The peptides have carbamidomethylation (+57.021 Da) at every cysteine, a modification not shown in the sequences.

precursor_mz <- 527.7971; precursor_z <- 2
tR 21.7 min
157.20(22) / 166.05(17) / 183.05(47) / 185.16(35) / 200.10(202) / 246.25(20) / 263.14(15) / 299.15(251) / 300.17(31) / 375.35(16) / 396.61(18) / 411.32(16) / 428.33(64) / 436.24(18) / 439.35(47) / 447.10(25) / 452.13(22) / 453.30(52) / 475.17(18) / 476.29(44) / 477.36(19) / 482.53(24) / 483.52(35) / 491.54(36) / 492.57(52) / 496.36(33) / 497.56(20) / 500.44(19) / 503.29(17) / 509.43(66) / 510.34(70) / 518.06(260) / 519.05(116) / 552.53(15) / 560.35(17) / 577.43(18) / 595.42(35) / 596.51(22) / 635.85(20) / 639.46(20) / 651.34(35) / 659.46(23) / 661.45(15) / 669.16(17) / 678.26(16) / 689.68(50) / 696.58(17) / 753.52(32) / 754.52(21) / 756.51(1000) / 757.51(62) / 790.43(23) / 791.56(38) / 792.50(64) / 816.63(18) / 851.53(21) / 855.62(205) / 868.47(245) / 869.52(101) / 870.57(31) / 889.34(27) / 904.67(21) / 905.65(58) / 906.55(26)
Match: AQVPGVEVAGK
Estimated confidence: firm
Also possible: -
PTMs: none | Elemental formula: C46H79N13O15 | Calculated monoisotopic mass: 1053.5819 Da | Error: -2.1 ppm | Explained intensity: 47% | Bond coverage: 5 of 10 | Observed mass: 1053.580 Da | Order not shown by the fragments: A1-Q2, V6-A9, G10-K11
Annotation:
183.05 b2-NH3
200.10 b2
299.15 b3
428.33 y9²⁺
453.30 b5
659.46 y7
756.51 y8
757.51 y8 isotope
851.53 b9
855.62 y9

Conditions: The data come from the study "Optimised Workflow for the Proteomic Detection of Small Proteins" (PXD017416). The sample comes from Bacillus subtilis subsp. subtilis str. 168. Sample details: strain: 168 trp+; material: cells (intracellular proteins); extract: Lys-C digest; method: LTQ Orbitrap Elite, CID. The spectra were recorded with CID fragmentation. Low-resolution MS/MS; allow 0.5 m/z on fragment masses.